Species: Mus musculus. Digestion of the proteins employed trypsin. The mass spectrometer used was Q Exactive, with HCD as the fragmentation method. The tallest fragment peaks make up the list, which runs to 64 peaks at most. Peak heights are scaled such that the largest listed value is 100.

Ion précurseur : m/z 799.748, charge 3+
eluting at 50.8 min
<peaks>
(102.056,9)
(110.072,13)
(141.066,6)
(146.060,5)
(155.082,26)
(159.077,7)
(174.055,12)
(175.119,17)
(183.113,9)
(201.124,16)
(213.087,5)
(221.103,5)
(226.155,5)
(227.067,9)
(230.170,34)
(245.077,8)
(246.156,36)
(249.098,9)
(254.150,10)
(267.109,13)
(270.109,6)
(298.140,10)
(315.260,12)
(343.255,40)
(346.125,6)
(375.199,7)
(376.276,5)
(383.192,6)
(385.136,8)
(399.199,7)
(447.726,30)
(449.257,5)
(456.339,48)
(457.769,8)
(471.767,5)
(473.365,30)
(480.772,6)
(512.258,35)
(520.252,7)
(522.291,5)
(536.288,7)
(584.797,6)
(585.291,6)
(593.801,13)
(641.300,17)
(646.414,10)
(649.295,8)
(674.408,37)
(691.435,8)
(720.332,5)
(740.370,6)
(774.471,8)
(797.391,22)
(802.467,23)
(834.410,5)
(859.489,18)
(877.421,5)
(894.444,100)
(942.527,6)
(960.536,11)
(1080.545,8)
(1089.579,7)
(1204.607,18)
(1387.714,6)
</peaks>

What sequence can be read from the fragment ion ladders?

The precursor m/z of 799.748 at charge 3+ translates to a neutral mass of 2396.222 Da.

y ions, from the C-terminus, starting at water plus a proton (19.018):
y1 175.119: +156.101 = R
y2 246.156: +71.037 = A
y3 375.199: +129.043 = E
y4 512.258: +137.059 = H
y5 641.300: +129.042 = E
y6 740.370: +99.070 = V
y7 797.391: +57.021 = G
y8 894.444: +97.053 = P
y10 1080.545: +186.101 = a gap that may be S + V (this step gives no order)
Between the last y ion and the whole peptide (MH+): 1316.68 = unidentified residues

Take a proton (1.007) as the start and read the b series from the N-terminus:
b1 343.255: +342.248 = L/I with the terminal +229.16
b2 456.339: +113.084 = L/I
b(n) 674.408: +218.069 = a gap that may be A + M(+15.99), or M + S (this step gives no order)
b(n) 802.467: +128.059 = Q
b(n) 859.489: +57.022 = G
b(n) 960.536: +101.047 = T
b(n) 1089.579: +129.043 = E
b(n) 1204.607: +115.028 = D

Across the two ladders, b 1204.607 to the complement of y 1080.545: 113.08 = L/I

From these steps alone: [+229.1629]-LL<gap 218.069>QGTEDL<gap 186.101>PGVEHEAR. I and L are not distinguished.

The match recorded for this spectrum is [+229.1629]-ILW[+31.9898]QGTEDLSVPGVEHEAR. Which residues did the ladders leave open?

W[+31.9898] weighs 218.069, for the gap of 218.069.
SV weighs 186.100, for the gap of 186.101.
Total: 2396.217 Da calculated, 2396.222 Da from the precursor.

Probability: 0.90
Peak annotations:
102.056,imm(E)
110.072,imm(H)
141.066,internal GT-H2O
155.082,internal PG
159.077,internal GT
175.119,y1
183.113,internal LS-H2O
201.124,internal LS
227.067,internal ED-H2O
230.170,tag ion
245.077,internal ED
246.156,y2
249.098,internal EH-H2O
254.150,internal VPG
267.109,internal EH
315.260,a1
343.255,b1
346.125,internal TED
375.199,y3
383.192,internal PGVE
399.199,y7^2
447.726,y8^2
456.339,b2
512.258,y4
520.252,internal PGVEH
641.300,y5
646.414,a3
649.295,internal PGVEHE
674.408,b3
740.370,y6
774.471,a4
797.391,y7
802.467,b4
859.489,b5
877.421,y8-NH3
894.444,y8
942.527,b6-H2O
960.536,b6
1080.545,y10
1089.579,b7
1204.607,b8